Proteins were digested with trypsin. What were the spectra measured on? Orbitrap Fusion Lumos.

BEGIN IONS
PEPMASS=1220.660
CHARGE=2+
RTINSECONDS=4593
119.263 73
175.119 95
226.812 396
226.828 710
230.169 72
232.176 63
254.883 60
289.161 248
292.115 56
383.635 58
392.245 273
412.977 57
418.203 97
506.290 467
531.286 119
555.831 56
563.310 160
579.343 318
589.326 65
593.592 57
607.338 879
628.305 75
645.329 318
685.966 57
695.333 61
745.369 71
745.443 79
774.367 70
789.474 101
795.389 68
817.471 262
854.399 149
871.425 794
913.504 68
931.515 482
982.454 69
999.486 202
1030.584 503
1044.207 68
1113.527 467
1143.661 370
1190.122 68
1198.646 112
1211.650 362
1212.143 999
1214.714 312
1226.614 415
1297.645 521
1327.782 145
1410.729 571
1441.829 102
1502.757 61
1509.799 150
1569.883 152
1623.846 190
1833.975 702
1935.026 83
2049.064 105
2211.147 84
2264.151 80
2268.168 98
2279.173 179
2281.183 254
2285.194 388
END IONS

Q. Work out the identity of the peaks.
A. 175.119 = y1, 289.161 = y2, 392.245 = b1, 418.203 = y3, 506.290 = b2, 531.286 = y4, 579.343 = a3, 589.326 = b3-H2O, 607.338 = b3, 628.305 = y5-NH3, 645.329 = y5, 774.367 = y6, 789.474 = a5, 817.471 = b5, 854.399 = y7-NH3, 871.425 = y7, 913.504 = b6-H2O, 931.515 = b6, 982.454 = y8-NH3, 999.486 = y8, 1030.584 = b7, 1113.527 = y9, 1143.661 = b8, 1211.650 = precursor-H2O++, 1212.143 = precursor-NH3++, 1214.714 = b9, 1226.614 = y10, 1297.645 = y11, 1327.782 = b10, 1410.729 = y12, 1441.829 = b11, 1509.799 = y13, 1569.883 = b12, 1623.846 = y14, 1833.975 = y16, 1935.026 = y17, 2049.064 = y18

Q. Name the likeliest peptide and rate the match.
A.
#1 (tmtpro)-SNTPLNVLALNQPENIENR	very high, 99%

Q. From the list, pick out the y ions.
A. y1, y2, y3, y4, y5, y6, y7, y8, y9, y10, y11, y12, y13, y14, y16, y17 and y18.

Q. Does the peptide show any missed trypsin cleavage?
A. None present.